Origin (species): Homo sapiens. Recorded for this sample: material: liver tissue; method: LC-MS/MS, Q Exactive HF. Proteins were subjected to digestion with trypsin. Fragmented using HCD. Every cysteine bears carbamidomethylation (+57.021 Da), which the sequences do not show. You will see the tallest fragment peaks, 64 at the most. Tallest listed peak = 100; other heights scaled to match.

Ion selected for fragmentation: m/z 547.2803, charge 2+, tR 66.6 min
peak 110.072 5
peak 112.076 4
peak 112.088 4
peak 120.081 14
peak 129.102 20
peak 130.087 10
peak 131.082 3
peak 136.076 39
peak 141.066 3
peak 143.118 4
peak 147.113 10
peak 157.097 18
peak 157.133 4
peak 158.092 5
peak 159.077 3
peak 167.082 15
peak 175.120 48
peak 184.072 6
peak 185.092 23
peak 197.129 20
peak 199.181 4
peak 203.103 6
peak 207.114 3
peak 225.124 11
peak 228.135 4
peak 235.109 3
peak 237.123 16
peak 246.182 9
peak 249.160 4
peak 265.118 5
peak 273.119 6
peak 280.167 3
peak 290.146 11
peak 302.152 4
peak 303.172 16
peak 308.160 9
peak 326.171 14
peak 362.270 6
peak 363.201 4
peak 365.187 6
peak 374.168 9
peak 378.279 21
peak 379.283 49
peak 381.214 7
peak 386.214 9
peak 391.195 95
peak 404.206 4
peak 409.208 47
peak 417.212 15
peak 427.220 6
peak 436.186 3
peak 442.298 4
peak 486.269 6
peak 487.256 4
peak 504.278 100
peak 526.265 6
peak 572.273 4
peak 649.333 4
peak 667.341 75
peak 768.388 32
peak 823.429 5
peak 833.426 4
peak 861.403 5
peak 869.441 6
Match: [-17.0265]-QLTTYLTDR
Confidence: very high
Elemental formula: C48H76N12O17
Monoisotopic mass: 1092.5451 Da
Error: +0.8 ppm
Cleavages seen: 7 of 8
From protein: Utrophin (UTRN, P46939)
Organism: Homo sapiens
Marked peaks:
* 112.088 = imm. R-NH3
* 136.076 = imm. Y
* 158.092 = y1-NH3
* 175.120 = y1
* 185.092 = internal TT-H2O
* 197.129 = a2
* 203.103 = internal TT
* 207.114 = b2-H2O
* 225.124 = b2
* 237.123 = internal TY-CO
* 265.118 = internal TY
* 273.119 = y2-NH3
* 290.146 = y2
* 308.160 = b3-H2O
* 326.171 = b3
* 374.168 = y3-NH3
* 391.195 = y3
* 409.208 = b4-H2O
* 427.220 = b4
* 486.269 = y4-H2O
* 487.256 = y4-NH3
* 504.278 = y4
* 572.273 = b5-H2O
* 649.333 = y5-H2O
* 667.341 = y5
* 768.388 = y6
* 869.441 = y7